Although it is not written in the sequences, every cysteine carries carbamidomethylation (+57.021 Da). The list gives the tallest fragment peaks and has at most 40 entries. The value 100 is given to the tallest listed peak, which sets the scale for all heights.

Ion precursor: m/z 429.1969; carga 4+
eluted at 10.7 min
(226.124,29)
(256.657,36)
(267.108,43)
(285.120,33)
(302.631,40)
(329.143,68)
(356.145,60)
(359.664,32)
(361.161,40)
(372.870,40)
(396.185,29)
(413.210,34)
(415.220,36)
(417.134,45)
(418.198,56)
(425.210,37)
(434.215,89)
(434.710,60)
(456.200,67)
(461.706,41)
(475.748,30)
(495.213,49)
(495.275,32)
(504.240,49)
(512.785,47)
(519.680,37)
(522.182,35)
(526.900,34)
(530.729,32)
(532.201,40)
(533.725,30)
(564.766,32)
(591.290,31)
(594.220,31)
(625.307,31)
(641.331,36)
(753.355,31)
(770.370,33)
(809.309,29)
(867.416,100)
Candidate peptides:
1. VDKENCTPEEVHEK: 90%
Modifications: only the fixed ones
Monoisotopic mass: 1712.7676 Da
Cleavages seen: 4 of 13
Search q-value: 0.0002
Stretches of unproven order: V1-T7, E10-V11, H12-K14
Annotation:
y7: 867.416
y7²⁺: 434.215
internal-PEE: 356.145
y7-H2O²⁺: 425.210
y5: 641.331
y3: 413.210
y6: 770.370
y6-NH3: 753.355
y3-NH3: 396.185

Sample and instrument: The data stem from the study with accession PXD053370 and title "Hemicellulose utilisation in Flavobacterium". The sample originates from Flavobacterium sp. F52. Conditions of this sample: strain: DSM2064 (UW101); material: whole cells; medium: minimal A medium with xyloglucan. Digest: trypsin. The peptides were measured on Orbitrap Fusion.